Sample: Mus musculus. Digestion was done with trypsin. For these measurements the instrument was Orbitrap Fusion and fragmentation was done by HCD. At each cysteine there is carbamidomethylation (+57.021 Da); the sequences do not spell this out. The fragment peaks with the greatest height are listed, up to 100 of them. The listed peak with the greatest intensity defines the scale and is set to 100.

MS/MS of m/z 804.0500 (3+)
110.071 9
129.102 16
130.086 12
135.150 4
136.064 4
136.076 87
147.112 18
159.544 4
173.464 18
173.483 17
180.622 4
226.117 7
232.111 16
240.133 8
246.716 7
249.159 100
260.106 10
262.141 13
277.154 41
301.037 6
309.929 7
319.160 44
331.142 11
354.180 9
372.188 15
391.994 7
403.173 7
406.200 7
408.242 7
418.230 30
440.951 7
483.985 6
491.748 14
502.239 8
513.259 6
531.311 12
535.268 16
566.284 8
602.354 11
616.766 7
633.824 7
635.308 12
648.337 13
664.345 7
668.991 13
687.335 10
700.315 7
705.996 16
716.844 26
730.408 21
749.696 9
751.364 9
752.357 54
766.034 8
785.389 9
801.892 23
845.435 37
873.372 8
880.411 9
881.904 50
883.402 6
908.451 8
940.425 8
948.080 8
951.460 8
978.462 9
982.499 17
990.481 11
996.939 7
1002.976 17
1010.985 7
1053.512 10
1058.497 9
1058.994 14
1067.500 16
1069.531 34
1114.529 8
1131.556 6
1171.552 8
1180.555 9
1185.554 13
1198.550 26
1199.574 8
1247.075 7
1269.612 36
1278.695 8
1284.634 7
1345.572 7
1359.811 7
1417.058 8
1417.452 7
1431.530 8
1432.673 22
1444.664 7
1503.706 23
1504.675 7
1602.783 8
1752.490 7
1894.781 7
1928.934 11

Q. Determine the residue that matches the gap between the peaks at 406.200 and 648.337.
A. The gap comes to 242.137. The residue that fits is lysine (K) with a diglycine remnant of ubiquitin, residue mass 242.138.

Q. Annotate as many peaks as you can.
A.
y1 +K	147.11
y2 +D	262.14
y3 +G	319.16
y4 +V	418.23
y5 +L	531.31
y6 +A	602.35
y7 +Q	730.41
y8 +D	845.44
y9 +H	982.50
y9++	491.75
y10 +S	1069.53
y10++	535.27
y11 +E	1198.55
y12 +A	1269.61
y12++	635.31
y13 +Y	1432.67
y13++	716.84
y14 +A	1503.71
y14++	752.36
y15 +V	1602.78
y15++	801.89
y16++ +C	881.90
y17++ +K[GG]	1002.98
y17+++	668.99
y18++ +E	1067.50
y19+++ +L	749.70
b2 +YL	277.15
b3 +E	406.20
b4 +K[GG]	648.34
b7 +CVA	978.46
b15++	940.43
y1-H2O	129.10
y1-NH3	130.09
y11-H2O	1180.56
y18-H2O++	1058.50
y18-NH3++	1058.99
a2	249.16
int(CV-CO)	232.11
int(CV)	260.11
int(CVA)	331.14
int(EK[GG]-H2O)	354.18
int(EK[GG])	372.19
int(K[GG]C)	403.17
H immonium	110.07
Y immonium	136.08

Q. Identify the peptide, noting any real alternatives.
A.
* YLEK[GG]CVAYAESHDQALVGDK | 0.99